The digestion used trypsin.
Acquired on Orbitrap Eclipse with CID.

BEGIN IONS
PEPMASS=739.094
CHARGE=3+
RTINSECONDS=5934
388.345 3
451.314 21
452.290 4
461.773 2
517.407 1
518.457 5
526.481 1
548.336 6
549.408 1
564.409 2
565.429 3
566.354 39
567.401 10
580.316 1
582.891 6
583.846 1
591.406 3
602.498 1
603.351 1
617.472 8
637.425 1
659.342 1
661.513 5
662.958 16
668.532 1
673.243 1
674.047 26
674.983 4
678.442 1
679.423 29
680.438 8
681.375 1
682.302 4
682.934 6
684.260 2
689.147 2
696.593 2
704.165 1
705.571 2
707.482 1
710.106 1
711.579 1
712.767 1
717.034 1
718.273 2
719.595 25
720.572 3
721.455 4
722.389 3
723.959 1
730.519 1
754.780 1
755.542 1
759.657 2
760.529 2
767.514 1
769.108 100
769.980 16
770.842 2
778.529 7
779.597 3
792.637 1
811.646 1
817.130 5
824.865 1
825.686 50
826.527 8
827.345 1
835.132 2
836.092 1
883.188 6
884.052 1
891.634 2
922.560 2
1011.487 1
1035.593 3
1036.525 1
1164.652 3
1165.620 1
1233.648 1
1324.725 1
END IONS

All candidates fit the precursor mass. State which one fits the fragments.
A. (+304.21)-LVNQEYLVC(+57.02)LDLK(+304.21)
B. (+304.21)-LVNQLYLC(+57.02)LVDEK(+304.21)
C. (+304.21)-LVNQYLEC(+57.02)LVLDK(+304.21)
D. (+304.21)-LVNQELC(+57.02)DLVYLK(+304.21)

C, (+304.21)-LVNQYLEC(+57.02)LVLDK(+304.21). Count of matched b and y ions: 4 for A, 2 for B, 8 for C and 3 for D.

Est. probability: 99%
Peak assignments:
451.314: y1
548.336: y2-H2O
566.354: y2
679.423: y3
680.438: y3 iso1
778.529: y4
922.560: b5
1035.593: b6
1164.652: b7
1324.725: b8